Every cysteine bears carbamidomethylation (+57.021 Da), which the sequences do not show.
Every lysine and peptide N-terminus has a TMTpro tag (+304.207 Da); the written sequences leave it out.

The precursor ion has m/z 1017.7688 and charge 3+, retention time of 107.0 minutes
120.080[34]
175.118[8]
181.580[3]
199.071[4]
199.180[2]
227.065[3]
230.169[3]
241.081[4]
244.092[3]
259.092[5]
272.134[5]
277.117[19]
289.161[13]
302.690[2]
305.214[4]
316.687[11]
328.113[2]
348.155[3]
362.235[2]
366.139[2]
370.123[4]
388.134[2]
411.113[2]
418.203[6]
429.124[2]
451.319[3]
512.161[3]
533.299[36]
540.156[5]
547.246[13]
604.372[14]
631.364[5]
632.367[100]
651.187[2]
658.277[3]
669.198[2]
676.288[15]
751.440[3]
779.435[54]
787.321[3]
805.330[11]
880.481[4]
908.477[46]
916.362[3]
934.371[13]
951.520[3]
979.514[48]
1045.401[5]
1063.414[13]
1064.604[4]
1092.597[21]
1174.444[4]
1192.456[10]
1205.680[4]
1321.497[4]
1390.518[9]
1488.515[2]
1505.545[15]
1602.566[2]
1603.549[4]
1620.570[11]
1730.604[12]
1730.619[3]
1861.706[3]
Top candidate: GGNVFEALIQDDS[Phospho]EEEEEEEENR
Est. probability: 99%
Modified residues: phosphorylation on S13
Molecular formula: C116[13C]7H189N30[15N]2O56P
Precursor mass error: +0.2 ppm
Explained intensity: 88%
Source protein: ATP-binding cassette sub-family F member 1 (Abcf1, Q6P542)
Residues: 126-148
Species: Mus musculus
Residues the ladder does not order: G2-N3, Q10-S13
Annotation:
  632.367 b4
  779.435 b5
  979.514 b7
  908.477 b6
  533.299 b3
  120.080 Imm-F
  1092.597 b8
  277.117 FE internal
  1505.545 y12-H3PO4
  676.288 y5
  604.372 a4
  1063.414 y8
  934.371 y7
  289.161 y2
  547.246 y4
  1620.570 y13-H3PO4
  805.330 y6
  1192.456 y9
  1390.518 y11-H3PO4
  175.118 y1
  418.203 y3
  1045.401 y8-H2O
  272.134 y2-NH3
  259.092 EE internal
  880.481 a6
  305.214 cleaved tag
  241.081 EE-H2O internal
  1205.680 b9
  1174.444 y9-H2O
  1321.497 y10
  1064.604 a8
  370.123 EEE-H2O internal
  244.092 QD internal
  916.362 y7-H2O
  1861.706 y15-H3PO4
  951.520 a7
  348.155 FEA internal
  787.321 y6-H2O
  751.440 a5
  658.277 y5-H2O
  388.134 EEE internal
  362.235 b1

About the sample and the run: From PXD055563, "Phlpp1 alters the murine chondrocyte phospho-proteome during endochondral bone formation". In terms of species, the sample is from Mus musculus. Sample details: material: chondrocytes; extract: phosphopeptide enriched (Fe-NTA); fraction: 01. The digest was prepared with trypsin. The instrument in this experiment was Orbitrap Fusion Lumos.